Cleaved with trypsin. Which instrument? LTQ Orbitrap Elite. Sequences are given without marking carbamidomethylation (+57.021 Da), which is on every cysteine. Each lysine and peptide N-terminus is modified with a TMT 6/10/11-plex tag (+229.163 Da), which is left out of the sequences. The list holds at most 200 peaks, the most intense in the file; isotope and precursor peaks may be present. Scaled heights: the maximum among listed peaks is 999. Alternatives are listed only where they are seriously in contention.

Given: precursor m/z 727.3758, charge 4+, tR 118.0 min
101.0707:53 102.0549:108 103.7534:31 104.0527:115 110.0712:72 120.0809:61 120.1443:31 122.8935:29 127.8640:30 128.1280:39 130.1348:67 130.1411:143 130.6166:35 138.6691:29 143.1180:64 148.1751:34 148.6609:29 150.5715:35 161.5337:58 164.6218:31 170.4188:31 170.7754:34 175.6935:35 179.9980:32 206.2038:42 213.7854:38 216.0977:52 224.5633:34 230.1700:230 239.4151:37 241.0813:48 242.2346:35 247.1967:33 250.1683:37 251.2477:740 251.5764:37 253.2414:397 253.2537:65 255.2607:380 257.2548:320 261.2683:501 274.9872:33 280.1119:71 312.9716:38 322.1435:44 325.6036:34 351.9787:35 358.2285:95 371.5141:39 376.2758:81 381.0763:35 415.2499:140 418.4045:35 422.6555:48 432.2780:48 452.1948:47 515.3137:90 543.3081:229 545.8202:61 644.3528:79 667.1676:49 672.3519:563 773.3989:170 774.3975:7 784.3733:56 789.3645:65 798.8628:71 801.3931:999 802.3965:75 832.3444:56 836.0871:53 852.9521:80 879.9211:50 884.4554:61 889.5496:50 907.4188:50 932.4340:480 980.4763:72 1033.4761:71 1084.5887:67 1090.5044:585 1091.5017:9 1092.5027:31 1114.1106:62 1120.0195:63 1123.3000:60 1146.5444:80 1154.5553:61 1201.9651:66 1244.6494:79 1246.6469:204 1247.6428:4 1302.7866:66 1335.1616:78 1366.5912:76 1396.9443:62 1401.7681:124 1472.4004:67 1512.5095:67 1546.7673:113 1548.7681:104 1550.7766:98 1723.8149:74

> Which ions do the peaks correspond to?
376.2758 y1 +K | 1401.7681 y7 | 358.2285 b1 +Q | 415.2499 b2 +G | 543.3081 b3 +Q | 672.3519 b4 +E | 801.3931 b5 +E | 932.4340 b6 +M | 1033.4761 b7 +T | 1090.5044 b8 +G | 784.3733 b5-NH3 | 515.3137 a3 | 644.3528 a4 | 773.3989 a5 | 101.0707 imm Q | 102.0549 imm E | 104.0527 imm M | 120.0809 imm F | 230.1700 whole tag | 128.1280 reporter | 130.1348 reporter | 130.1411 reporter | 774.3975 a5 iso1 | 802.3965 b5 iso1 | 1091.5017 b8 iso1

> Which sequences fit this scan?
1. QGQEEMTGISSQYDFENKK, probability 0.99

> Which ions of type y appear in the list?
y1 and y7.

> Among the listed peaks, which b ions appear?
b1, b2, b3, b4, b5, b6, b7 and b8.